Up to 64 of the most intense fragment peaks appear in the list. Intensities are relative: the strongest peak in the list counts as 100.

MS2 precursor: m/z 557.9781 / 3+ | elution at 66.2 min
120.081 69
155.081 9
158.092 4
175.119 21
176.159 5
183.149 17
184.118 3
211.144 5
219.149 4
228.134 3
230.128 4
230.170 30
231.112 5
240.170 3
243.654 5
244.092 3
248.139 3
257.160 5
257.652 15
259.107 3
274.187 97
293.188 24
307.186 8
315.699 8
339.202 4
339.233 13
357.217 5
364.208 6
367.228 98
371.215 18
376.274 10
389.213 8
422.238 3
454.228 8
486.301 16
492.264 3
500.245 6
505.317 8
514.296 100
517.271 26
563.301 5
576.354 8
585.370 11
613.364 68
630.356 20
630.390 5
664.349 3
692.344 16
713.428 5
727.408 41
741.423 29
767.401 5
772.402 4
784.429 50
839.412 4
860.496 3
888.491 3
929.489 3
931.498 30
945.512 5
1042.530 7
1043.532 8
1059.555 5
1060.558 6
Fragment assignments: {"175.119": "y1 +R", "274.187": "y2 +V", "389.213": "y3 +D", "517.271": "y4 +Q", "630.356": "y5 +I", "727.408": "y6 +P", "364.208": "y6++", "784.429": "y7 +G", "931.498": "y8 +F", "1059.555": "y9 +Q", "367.228": "b1 +[TMT6plex]-H", "184.118": "b1++", "514.296": "b2 +F", "257.652": "b2++", "613.364": "b3 +V", "307.186": "b3++", "741.423": "b4 +Q", "371.215": "b4++", "888.491": "b5 +F", "945.512": "b6 +G", "158.092": "y1-NH3", "257.160": "y2-NH3", "500.245": "y4-NH3", "767.401": "y7-NH3", "1042.530": "y9-NH3", "339.233": "a1", "486.301": "a2", "585.370": "a3", "713.428": "a4", "860.496": "a5", "155.081": "int GP", "183.149": "int PI-CO", "211.144": "int PI", "228.134": "int VQ", "244.092": "int QD", "339.202": "int PIQ", "454.228": "int PIQD", "120.081": "immonium F", "230.170": "whole tag", "1043.532": "y9-NH3 M+1", "1060.558": "y9 M+1"}
Best hit: [TMT6plex]-HFVQFGPIQDVR
Confidence in the match: almost certain
Competing matches: none
Mass error: +1.7 ppm | Explained intensity: 86% | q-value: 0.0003 | Protein match: RE71384p (Rox8, Q8SZP5) | Species: Drosophila melanogaster | Observed mass: 1670.912 Da | Order not fixed by the main ion series: none
Likely also present: [TMT6plex]-DFAEFEQAEK[TMT6plex] (3+, m/z 557.96): y1 376.274, b2 492.264, y2 505.317, b3 563.301, y3 576.354, b4 692.344, b5 839.412

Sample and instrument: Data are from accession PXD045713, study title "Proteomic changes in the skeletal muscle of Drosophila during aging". This sample is of Drosophila melanogaster origin. Conditions of this sample: run type: fraction series; strain: w1118; material: thorax (skeletal muscle), male; mixed conditions: age 1 week and 8 weeks; fraction: 4. The sample was digested using trypsin. MS2 spectra: HCD, acquired on Orbitrap Fusion.